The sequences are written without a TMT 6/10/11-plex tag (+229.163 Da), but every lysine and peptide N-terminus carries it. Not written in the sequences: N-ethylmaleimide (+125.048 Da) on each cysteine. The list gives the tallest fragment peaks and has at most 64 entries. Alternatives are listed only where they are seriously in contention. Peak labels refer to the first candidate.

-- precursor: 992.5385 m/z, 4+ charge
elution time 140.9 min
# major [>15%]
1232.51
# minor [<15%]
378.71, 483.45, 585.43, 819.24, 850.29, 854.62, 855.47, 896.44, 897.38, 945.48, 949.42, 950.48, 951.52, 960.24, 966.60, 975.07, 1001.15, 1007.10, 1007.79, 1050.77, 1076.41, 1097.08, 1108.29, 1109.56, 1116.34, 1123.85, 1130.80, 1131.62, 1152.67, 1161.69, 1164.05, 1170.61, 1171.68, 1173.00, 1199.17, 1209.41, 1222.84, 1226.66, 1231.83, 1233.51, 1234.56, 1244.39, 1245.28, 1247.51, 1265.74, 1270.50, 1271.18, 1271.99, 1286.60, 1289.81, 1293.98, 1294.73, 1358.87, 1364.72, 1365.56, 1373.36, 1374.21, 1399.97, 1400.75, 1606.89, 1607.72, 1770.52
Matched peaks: 585.43: y10++, 949.42: b6, 950.48: b6 isotope, 1007.10: y24+++, 1097.08: b15++, 1130.80: y19++, 1244.39: b17++, 1293.98: b18++, 1399.97: b20++
Peptide matches:
- LSQYLDSSQVKPLFQFFVPDALNDRNPDVR (0.90)
Modifications: only the fixed ones
Calculated mass: 3966.1045 Da
Precursor error: +5.1 ppm
Bonds covered: 6 of 29
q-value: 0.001
Residues the ladder does not order: L1-D6, S7-K11, P12-Q15, P19-D20, A21-R30

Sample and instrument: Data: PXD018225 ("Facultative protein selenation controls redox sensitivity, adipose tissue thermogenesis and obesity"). The sample comes from Mus musculus. The protein sample was treated with trypsin for digestion. Which instrument and fragmentation? LTQ Orbitrap Velos and CID. Expect fragment mass errors of up to 0.5 m/z.